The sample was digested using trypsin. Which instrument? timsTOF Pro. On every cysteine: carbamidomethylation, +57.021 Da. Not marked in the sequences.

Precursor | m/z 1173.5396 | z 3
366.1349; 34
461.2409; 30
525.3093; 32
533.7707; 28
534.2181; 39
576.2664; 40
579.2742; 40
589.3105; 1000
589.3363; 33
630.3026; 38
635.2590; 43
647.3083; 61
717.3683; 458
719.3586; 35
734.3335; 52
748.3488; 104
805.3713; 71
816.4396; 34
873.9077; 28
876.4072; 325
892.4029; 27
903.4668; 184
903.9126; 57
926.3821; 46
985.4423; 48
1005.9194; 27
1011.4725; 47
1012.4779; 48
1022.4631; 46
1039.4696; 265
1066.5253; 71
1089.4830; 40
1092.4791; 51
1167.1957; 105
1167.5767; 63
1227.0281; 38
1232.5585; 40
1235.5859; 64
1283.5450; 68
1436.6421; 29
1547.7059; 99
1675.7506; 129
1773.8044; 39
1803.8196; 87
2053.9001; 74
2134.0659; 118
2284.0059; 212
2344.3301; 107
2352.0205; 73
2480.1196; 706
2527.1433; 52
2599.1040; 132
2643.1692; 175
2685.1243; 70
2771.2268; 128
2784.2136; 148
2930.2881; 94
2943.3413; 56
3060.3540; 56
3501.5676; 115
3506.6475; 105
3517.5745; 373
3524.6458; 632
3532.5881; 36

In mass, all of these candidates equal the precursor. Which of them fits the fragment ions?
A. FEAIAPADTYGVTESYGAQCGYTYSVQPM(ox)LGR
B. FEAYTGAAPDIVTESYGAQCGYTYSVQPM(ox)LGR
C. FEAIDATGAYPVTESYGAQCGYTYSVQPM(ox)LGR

C. Matching the b and y ions to the spectrum gives 17 for A, 16 for B and 28 for C.

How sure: high
Peak assignments: {"y5+": 589.3105, "y6+": 717.3683, "y7+": 816.4396, "y8+": 903.4668, "y9+": 1066.5253, "y9++": 533.7707, "y10+": 1167.5767, "y13+": 1547.7059, "y14+": 1675.7506, "y15++": 873.9077, "y16+": 1803.8196, "y18+": 2053.9001, "y20+": 2284.0059, "y22+": 2480.1196, "y23+": 2643.1692, "y25+": 2771.2268, "y26++": 1436.6421, "y27+": 2943.3413, "b4+": 461.2409, "b5+": 576.2664, "b6+": 647.3083, "b7+": 748.3488, "b8+": 805.3713, "b9+": 876.4072, "b10+": 1039.4696, "b12+": 1235.5859, "b22+": 2352.0205, "b27+": 2930.2881, "y5-CH4SO+": 525.3093, "b24-NH3+": 2599.1040, "b25-H2O+": 2685.1243, "b26-H2O+": 2784.2136, "a10+": 1011.4725, "a10+ isotope": 1012.4779}